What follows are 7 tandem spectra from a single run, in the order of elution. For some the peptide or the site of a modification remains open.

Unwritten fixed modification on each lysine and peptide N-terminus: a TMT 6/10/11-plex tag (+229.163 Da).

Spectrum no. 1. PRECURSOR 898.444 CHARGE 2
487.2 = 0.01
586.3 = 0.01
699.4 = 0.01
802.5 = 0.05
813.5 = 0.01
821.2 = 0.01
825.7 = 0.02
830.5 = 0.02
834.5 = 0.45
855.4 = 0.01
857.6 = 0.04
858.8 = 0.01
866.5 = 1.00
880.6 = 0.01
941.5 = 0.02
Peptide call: AGEVINQPM(+31.99)MM(+15.99)AAR
Estimated probability: 15%
Close rivals: AGEVINQPM(+31.99)M(+15.99)MAAR (confidence 10%); AGEVINQPMM(+31.99)M(+15.99)AAR (confidence 10%)
The doubt is over which residue is modified.
Marked peaks, assuming the first:
b3: 487.2
b4: 586.3
b5: 699.4
b6: 813.5
b7: 941.5

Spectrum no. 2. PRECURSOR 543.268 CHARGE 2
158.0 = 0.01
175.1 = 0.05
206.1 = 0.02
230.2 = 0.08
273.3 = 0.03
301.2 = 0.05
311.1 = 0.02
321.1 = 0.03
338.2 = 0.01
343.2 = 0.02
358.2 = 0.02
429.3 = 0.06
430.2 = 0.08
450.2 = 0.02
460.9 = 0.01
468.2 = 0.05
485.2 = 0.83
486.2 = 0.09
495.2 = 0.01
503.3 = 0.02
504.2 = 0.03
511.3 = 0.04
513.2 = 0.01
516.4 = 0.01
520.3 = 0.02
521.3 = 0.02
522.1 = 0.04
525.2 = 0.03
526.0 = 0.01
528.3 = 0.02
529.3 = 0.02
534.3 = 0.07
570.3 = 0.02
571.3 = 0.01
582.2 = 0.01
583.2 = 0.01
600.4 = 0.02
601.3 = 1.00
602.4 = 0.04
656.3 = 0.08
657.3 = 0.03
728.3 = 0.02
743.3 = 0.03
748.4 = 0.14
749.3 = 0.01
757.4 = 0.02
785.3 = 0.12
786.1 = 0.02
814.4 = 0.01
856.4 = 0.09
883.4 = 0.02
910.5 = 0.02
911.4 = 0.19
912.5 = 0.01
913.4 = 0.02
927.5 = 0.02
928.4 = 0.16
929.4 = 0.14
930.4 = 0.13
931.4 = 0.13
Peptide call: AGAGDFM(+31.99)R
Estimated probability: 90%
Close rivals: -
Chemical formula: C42[13C]4H73N12[15N]O15S
Marked peaks:
y1: 175.1
a1: 273.3
b1: 301.2
y2-NH3: 321.1
y2: 338.2
b2: 358.2
b3: 429.3
y3: 485.2
parent-H2O++: 534.3
b5: 601.3
b5 isotope: 602.4
b6: 748.4
b6 isotope: 749.3
y7: 785.3
y7 isotope: 786.1
b7: 911.4
b7 isotope: 912.5

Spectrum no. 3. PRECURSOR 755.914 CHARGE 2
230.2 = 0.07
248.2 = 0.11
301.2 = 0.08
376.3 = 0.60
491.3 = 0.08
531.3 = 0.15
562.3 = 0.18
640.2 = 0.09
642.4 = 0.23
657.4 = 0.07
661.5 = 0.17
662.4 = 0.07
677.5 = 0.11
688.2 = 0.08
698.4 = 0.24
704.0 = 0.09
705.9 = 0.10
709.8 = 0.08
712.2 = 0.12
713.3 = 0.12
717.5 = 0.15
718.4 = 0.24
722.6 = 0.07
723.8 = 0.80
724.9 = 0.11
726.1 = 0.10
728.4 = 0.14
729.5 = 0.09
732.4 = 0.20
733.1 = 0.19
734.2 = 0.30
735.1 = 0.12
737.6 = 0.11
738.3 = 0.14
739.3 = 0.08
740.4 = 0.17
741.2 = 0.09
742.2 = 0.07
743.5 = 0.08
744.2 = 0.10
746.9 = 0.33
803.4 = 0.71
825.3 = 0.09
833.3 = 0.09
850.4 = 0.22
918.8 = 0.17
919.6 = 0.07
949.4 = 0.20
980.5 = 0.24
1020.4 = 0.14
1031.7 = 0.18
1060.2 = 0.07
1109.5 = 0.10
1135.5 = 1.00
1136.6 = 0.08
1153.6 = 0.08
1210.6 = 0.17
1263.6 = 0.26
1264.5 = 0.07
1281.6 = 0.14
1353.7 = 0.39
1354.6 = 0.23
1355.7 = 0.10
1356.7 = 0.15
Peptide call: ATEGM(+31.99)VVADK
Estimated probability: 90%
Close rivals: -
Chemical formula: C58[13C]8H113N13[15N]2O22S
Marked peaks:
b1: 301.2
y1: 376.3
y2: 491.3
b3: 531.3
y3: 562.3
y4: 661.5
y4 isotope: 662.4
parent-H2O++: 746.9
b6: 850.4
b7: 949.4
y7: 980.5
b8: 1020.4
y8: 1109.5
b9: 1135.5
b9 isotope: 1136.6
y9: 1210.6

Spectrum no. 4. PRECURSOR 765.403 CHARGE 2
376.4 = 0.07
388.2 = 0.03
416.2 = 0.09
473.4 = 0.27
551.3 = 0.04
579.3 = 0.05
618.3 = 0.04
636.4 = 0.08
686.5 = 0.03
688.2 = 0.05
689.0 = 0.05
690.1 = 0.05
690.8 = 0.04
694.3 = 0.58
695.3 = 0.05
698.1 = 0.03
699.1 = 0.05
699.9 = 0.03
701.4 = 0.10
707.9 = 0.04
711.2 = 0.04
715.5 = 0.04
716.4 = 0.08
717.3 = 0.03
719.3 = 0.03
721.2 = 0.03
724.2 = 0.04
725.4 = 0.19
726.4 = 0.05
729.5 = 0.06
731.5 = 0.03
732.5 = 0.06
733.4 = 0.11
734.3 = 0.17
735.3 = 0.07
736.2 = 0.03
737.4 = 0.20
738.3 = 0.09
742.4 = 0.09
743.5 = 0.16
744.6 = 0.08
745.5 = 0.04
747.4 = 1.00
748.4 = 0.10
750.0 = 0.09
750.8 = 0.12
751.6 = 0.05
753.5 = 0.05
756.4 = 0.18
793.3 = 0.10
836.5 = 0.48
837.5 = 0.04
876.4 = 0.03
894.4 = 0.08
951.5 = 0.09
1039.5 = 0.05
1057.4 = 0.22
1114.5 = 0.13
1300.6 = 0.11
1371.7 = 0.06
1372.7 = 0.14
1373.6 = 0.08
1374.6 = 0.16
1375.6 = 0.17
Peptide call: GEYDVTM(+31.99)PK
Estimated probability: 90%
Close rivals: -
Chemical formula: C61[13C]8H110N12[15N]2O22S
Marked peaks:
y1: 376.4
a2: 388.2
b2: 416.2
y2: 473.4
a3: 551.3
b3: 579.3
y3-H2O: 618.3
y3: 636.4
b4: 694.3
b4 isotope: 695.3
y4: 737.4
y4 isotope: 738.3
parent-H2O++: 756.4
b5: 793.3
y5: 836.5
y5 isotope: 837.5
b6-H2O: 876.4
b6: 894.4
y6: 951.5
b7-H2O: 1039.5
b7: 1057.4
y7: 1114.5

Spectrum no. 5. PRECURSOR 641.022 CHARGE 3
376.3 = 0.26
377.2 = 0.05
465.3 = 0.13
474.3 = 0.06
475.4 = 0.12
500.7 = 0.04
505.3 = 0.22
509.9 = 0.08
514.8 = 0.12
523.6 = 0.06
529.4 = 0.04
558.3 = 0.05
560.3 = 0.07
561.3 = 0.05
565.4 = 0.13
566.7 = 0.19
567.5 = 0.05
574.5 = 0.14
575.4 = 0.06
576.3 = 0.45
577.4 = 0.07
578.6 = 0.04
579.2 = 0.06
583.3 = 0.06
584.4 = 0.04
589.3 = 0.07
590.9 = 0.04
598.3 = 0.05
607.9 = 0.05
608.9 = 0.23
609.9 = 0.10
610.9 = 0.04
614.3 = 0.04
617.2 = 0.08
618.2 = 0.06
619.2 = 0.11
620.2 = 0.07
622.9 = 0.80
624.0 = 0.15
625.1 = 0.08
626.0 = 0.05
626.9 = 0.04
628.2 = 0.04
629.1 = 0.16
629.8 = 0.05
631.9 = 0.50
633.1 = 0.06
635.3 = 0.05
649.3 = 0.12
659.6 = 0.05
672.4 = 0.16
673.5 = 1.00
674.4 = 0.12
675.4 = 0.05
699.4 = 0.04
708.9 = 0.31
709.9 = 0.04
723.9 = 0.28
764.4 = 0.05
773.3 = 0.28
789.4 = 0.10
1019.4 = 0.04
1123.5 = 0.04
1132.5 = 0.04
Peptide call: GGSW(+31.99)IQEINVAEK
Estimated probability: 35%
Close rivals: -
Marked peaks:
y1: 376.3
y1 isotope: 377.2
y2: 505.3
b8++: 566.7
y3: 576.3
y3 isotope: 577.4
b4: 649.3
b10++: 673.5
b11++: 708.9
b12++: 773.3
y5 or y11++: 789.4
b7: 1019.4
b8: 1132.5

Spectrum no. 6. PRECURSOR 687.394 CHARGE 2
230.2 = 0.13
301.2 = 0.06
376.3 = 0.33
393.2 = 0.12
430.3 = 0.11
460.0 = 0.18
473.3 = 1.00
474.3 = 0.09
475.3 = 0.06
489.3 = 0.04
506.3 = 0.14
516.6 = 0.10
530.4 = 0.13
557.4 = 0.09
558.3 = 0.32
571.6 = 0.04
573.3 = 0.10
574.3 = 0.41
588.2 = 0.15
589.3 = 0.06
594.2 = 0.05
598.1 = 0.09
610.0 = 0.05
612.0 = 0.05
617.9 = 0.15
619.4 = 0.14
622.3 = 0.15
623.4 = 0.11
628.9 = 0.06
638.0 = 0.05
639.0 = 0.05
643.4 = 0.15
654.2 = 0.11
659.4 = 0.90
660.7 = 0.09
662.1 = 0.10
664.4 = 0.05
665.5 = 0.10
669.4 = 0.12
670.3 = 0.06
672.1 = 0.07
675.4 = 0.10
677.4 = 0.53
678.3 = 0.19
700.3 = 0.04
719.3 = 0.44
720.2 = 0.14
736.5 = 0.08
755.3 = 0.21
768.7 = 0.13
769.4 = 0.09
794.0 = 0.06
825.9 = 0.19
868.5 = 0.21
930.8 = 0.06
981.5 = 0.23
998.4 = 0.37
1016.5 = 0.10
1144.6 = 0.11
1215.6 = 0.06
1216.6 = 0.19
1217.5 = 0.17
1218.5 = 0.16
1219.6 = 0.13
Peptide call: YLLTM(+31.99)DK
Estimated probability: 90%
Close rivals: -
Chemical formula: C56[13C]8H106N10[15N]2O18S
Marked peaks:
y1: 376.3
b1: 393.2
b2-NH3: 489.3
b2: 506.3
b3: 619.4
y3: 654.2
y4: 755.3
y5: 868.5
y6: 981.5
b6: 998.4

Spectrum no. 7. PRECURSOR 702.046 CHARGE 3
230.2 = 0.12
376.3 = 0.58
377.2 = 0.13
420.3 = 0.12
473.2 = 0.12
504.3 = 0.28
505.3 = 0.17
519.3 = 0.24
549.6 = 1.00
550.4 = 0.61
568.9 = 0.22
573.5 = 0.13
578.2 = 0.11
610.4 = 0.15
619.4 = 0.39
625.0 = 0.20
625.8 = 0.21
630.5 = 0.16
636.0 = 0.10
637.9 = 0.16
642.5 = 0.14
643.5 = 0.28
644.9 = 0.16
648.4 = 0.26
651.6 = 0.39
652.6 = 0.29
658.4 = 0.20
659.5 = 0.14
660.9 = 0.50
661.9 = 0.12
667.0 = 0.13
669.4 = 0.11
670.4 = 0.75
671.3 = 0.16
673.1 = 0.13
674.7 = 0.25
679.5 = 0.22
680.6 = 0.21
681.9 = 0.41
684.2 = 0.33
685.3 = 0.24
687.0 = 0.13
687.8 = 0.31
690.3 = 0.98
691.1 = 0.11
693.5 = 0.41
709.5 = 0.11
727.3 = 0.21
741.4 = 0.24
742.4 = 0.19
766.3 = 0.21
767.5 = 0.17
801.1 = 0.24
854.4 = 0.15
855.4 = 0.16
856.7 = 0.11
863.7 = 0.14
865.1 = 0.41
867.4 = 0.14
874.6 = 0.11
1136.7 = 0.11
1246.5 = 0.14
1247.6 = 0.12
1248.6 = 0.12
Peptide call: FGIQAQM(+31.99)VTTDFQK
Estimated probability: 40%
Close rivals: -
Marked peaks:
y1: 376.3
y2: 504.3
a3 or b7++: 519.3
b8++: 568.9
b9-H2O++: 610.4
b9++: 619.4
y3: 651.6
b4-NH3: 658.4
b10-H2O++: 660.9
b11++: 727.3
y4: 766.3
b12++: 801.1
y5: 867.4
b6: 874.6
b8: 1136.7

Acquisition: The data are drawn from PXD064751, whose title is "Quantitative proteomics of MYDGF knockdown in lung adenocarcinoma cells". The origin of the sample is Homo sapiens. The study examines which biological processes MYDGF regulates in lung cells, following its identification as a candidate regulator in EGFR wild-type lung adenocarcinoma. Cells from a normal lung fibroblast line, an EGFR wild-type and an EGFR-mutant adenocarcinoma line were treated with control or MYDGF siRNA and compared by TMT 6-plex proteomics. All six runs are strong cation exchange fractions of one pooled TMT mix. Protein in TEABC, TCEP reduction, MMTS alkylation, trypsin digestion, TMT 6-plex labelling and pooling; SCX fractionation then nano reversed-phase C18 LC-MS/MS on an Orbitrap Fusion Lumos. The digest was prepared with trypsin. The measurements used Orbitrap Fusion Lumos as the mass spectrometer and CID for fragmentation. Fragment masses are of low resolution, good to about 0.5 m/z.